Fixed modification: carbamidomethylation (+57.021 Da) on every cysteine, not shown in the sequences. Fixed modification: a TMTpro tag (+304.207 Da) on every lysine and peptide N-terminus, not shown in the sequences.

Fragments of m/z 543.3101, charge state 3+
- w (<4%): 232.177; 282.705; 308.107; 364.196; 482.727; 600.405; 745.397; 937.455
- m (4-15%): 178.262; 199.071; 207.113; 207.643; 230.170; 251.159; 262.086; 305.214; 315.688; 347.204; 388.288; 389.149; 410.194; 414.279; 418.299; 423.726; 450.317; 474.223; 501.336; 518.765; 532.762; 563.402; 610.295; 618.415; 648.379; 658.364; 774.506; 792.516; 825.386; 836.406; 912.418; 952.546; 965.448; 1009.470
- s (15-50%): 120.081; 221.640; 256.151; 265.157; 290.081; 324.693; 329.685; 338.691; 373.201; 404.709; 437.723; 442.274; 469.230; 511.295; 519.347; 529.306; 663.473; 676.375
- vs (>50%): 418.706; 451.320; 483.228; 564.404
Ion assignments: 120.081 [immonium F]; 221.640 [b(1)^2+]; 256.151 [b(2)-H2O^2+]; 262.086 [int CE-CO]; 265.157 [b(2)^2+]; 282.705 [y(2)^2+]; 290.081 [int CE]; 305.214 [intact tag]; 308.107 [int FC]; 329.685 [b(3)-H2O^2+]; 338.691 [b(3)^2+]; 389.149 [int CEV]; 414.279 [a(1)]; 418.706 [b(4)^2+]; 442.274 [b(1)]; 451.320 [y(1)]; 474.223 [b(5)-H2O^2+]; 483.228 [b(5)^2+]; 511.295 [b(2)-H2O]; 529.306 [b(2)]; 532.762 [b(6)^2+]; 564.404 [y(2)]; 648.379 [a(3)]; 658.364 [b(3)-H2O]; 663.473 [y(3)]; 676.375 [b(3)]; 774.506 [y(4)-H2O]; 792.516 [y(4)]; 836.406 [b(4)]; 937.455 [a(5)]; 952.546 [y(5)]; 965.448 [b(5)]
Shortlist:
1. HSFCEVLK - 0.99
Modified residues: only the fixed ones; Theoretical neutral mass: 1626.9049 Da; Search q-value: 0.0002; Protein match: NADH-ubiquinone oxidoreductase 75 kDa subunit, mitochondrial (Ndufs1, Q91VD9); Residues: 460-467; Taxon: Mus musculus
Probable second peptide in the scan: LTVPSSQNSSFR (3+, m/z 542.96): 519.347 [b(2)]; 610.295 [y(5)]; 618.415 [b(3)]; 825.386 [y(7)]; 912.418 [y(8)]; 1009.470 [y(9)]

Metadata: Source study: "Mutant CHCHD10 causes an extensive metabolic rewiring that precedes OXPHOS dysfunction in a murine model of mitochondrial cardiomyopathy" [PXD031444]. Source species: Mus musculus. Sample details: material: heart. Proteolysis was carried out with trypsin. MS/MS on Orbitrap Fusion Lumos, fragmentation by HCD.